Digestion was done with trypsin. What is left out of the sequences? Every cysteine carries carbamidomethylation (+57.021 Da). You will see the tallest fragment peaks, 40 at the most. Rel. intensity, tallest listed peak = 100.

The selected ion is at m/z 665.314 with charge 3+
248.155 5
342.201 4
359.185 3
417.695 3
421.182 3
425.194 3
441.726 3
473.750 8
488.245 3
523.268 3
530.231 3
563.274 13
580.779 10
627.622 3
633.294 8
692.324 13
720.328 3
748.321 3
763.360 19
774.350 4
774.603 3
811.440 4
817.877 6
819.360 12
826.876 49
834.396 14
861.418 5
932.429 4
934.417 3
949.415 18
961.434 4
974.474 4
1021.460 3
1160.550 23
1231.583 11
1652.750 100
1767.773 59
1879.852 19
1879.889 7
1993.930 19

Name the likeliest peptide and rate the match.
{"ILDPRDTYADAAEWETK": "secure"}

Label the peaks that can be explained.
342.20 -> b3 | 417.70 -> y7^2 | 523.27 -> b9^2 | 563.27 -> y4 | 580.78 -> b10^2 | 627.62 -> y16^3 | 633.29 -> internal PRDTY | 692.32 -> y5 | 763.36 -> y6 | 811.44 -> b7 | 817.88 -> y14-H2O^2 | 826.88 -> y14^2 | 834.40 -> y7 | 932.43 -> y16-NH3^2 | 949.42 -> y8 | 1160.55 -> b10 | 1231.58 -> b11 | 1652.75 -> y14 | 1767.77 -> y15 | 1993.93 -> precursor